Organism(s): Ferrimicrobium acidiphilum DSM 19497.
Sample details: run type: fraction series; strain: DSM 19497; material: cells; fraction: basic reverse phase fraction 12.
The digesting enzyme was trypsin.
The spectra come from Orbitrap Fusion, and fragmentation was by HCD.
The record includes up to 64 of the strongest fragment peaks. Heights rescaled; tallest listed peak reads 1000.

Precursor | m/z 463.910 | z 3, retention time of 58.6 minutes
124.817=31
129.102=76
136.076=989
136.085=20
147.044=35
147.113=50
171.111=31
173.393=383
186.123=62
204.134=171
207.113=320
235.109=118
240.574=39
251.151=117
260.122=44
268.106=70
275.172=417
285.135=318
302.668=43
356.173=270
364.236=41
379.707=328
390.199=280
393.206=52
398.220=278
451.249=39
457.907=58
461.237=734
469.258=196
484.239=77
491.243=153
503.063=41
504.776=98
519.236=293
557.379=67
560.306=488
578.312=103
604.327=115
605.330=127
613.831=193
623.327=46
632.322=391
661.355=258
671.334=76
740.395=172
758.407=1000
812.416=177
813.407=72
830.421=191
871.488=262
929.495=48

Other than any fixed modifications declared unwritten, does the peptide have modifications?
No modifications to list.

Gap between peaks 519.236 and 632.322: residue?
Subtraction gives 113.086, which matches the residue mass of leucine or isoleucine (L/I) (113.084).

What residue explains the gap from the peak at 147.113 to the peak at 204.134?
The two peaks differ by 57.021; this matches glycine (G), residue mass 57.021.

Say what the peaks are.
147.113 = y1 +K; 204.134 = y2 +G; 275.172 = y3 +A; 390.199 = y4 +D; 461.237 = y5 +A; 560.306 = y6 +V; 661.355 = y7 +T; 758.407 = y8 +P; 379.707 = y8^2; 871.488 = y9 +L; 504.776 = y10^2 +H; 578.312 = y11^2 +F; 613.831 = y12^2 +A; 235.109 = b2 +YA; 519.236 = b4 +FH; 260.122 = b4^2; 632.322 = b5 +L; 830.421 = b7 +PT; 929.495 = b8 +V; 129.102 = y1-H2O; 186.123 = y2-H2O; 740.395 = y8-H2O; 812.416 = b7-H2O; 207.113 = a2; 491.243 = a4; 604.327 = a5; 457.907 = prec-H2O^3; 171.111 = internal VA; 251.151 = internal HL; 285.135 = internal FH; 356.173 = internal AFH; 398.220 = internal FHL; 469.258 = internal AFHL; 484.239 = internal PTVAD; 136.076 = imm Y

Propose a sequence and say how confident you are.
YAFHLPTVADAGK - very high

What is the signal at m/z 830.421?
It is b7 at m/z 830.421: the first 7 residues (YAFHLPT), charge 1+.